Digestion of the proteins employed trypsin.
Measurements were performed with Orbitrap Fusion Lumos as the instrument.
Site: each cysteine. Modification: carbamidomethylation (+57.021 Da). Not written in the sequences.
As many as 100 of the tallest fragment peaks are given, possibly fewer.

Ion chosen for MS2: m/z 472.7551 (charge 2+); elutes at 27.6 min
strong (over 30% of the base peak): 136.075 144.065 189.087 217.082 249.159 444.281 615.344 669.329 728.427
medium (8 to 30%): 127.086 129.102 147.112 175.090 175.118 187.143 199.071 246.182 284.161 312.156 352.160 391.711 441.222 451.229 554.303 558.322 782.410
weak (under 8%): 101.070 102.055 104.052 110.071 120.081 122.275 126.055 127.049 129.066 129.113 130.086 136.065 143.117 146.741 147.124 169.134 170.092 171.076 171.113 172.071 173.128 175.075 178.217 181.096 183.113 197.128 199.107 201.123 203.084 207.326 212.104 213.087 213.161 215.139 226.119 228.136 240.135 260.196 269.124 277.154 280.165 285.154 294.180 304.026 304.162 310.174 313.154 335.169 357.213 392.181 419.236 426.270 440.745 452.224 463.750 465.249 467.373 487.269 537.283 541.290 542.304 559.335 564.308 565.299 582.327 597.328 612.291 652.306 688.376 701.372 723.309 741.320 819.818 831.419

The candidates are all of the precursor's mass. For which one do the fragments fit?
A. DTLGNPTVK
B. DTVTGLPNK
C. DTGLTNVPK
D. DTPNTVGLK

Candidate A. Matches (b and y ions) = 7 for A, 3 for B, 4 for C and 4 for D.

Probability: 99%
Annotation: y1-H2O (129.102) | y1-NH3 (130.086) | internal LG-CO (143.117) | y1 (147.112) | internal LG (171.113) | internal GN (172.071) | internal TV-CO (173.128) | internal PT-H2O (181.096) | internal TV-H2O (183.113) | internal TL-CO (187.143) | a2 (189.087) | internal TL-H2O (197.128) | b2-H2O (199.071) | internal PT (199.107) | internal TV (201.123) | internal NP (212.104) | internal TL (215.139) | b2 (217.082) | y2 (246.182) | internal GNP (269.124) | internal LGN (285.154) | b3-H2O (312.156) | y4-H2O (426.270) | y4 (444.281) | precursor-H2O++ (463.750) | y5-NH3 (541.290) | y5 (558.322) | y6-H2O (597.328) | y6 (615.344) | y7 (728.427)
Further peaks fit a co-eluting peptide: YLDIHER (2+, m/z 473.24): y1 (175.118) | b2 (277.154) | y2 (304.162) | b3 (392.181) | y3 (441.222) | y4 (554.303) | y5 (669.329) | y6 (782.410)